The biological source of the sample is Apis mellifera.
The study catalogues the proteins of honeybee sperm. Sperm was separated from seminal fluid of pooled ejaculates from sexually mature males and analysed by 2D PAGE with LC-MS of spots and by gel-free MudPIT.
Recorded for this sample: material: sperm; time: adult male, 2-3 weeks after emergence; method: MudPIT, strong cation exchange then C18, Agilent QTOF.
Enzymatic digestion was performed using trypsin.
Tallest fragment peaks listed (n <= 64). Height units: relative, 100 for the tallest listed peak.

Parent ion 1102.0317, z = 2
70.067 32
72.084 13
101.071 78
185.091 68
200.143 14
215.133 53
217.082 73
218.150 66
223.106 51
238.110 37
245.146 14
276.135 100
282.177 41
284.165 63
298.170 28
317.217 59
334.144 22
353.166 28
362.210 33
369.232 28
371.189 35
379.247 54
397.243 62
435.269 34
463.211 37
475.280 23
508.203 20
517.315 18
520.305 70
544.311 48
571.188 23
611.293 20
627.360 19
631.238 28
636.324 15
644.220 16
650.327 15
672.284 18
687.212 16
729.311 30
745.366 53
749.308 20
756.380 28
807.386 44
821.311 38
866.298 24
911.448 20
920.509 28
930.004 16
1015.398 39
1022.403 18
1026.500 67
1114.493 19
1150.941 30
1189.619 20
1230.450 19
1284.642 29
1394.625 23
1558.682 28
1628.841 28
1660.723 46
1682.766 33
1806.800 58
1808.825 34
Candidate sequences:
* SPVLFTFQQEDFNFADVAK | confident
PTMs: none; Molecular formula: C103H147N23O31; Cleavages seen: 11 of 18; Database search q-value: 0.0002; From protein: Uncharacterized protein LOC102655436 (LOC102655436, A0A7M7MSH4); Location: 2315-2333; Organism: Apis mellifera; Specificity: one end was not made by the enzyme; Order not fixed by the main ion series: S1-P2, F7-Q8, Q9-E10, F12-N13, F14-D16, A18-K19
Peak labels:
* 101.071 = imm(Q)
* 185.091 = b2
* 1026.500 = y9
* 218.150 = y2
* 284.165 = b3
* 397.243 = b4
* 317.217 = y3
* 1806.800 = y15
* 379.247 = b4-H2O
* 544.311 = b5
* 362.210 = internal-LFT
* 1682.766 = b14-H2O
* 70.067 = imm(P)
* 920.509 = b8
* 1558.682 = y13
* 1394.625 = y12-NH3
* 334.144 = internal-FAD
* 911.448 = y8
* 627.360 = b6-H2O
* 650.327 = y6
* 200.143 = y2-H2O